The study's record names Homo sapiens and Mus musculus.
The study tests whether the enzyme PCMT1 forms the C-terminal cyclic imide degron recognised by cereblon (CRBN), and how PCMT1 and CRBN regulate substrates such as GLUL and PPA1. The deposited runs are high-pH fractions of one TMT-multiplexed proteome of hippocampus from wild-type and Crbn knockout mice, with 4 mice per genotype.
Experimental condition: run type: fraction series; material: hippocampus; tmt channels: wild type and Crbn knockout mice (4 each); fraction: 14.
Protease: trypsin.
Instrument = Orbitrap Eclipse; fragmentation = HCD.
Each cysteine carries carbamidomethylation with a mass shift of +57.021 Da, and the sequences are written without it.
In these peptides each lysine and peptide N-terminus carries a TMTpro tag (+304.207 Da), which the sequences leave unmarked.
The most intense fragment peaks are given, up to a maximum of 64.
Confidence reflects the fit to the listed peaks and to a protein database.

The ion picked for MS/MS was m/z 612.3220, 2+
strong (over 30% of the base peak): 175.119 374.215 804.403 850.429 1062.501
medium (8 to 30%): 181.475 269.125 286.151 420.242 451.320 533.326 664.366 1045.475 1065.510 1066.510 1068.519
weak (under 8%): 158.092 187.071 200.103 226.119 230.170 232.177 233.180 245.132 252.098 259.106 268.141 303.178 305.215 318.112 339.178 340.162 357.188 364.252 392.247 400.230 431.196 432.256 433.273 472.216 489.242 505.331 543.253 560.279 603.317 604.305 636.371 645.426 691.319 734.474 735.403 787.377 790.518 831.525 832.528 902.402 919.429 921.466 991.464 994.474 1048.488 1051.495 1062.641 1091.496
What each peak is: y1+ +R = 175.119, y2+ +Q = 303.178, y3+ +A = 374.215, y4+ +D = 489.242, y5+ +A = 560.279, y6+ +M = 691.319, y7+ +L = 804.403, b1+ +D = 420.242, b2+ +L = 533.326, b3+ +M = 664.366, b4+ +A = 735.403, b5+ +D = 850.429, b6+ +A = 921.466, y1-NH3+ = 158.092, y2-NH3+ = 286.151, y3-NH3+ = 357.188, y4-NH3+ = 472.216, y5-NH3+ = 543.253, y7-NH3+ = 787.377, a1+ = 392.247, a2+ = 505.331, a3+ = 636.371, precursor-H2O++ = 603.317, internal AD = 187.071, internal AQ = 200.103, internal LM = 245.132, internal MAD = 318.112, internal LMAD = 431.196, whole tag = 305.215
Putative IDs:
1) DLMADAQR (near certain, 99%)
Chemical formula: C44[13C]7H87N13[15N]2O17S
Mass error: -0.5 ppm
Explained intensity: 61%
Measured neutral mass: 1222.629 Da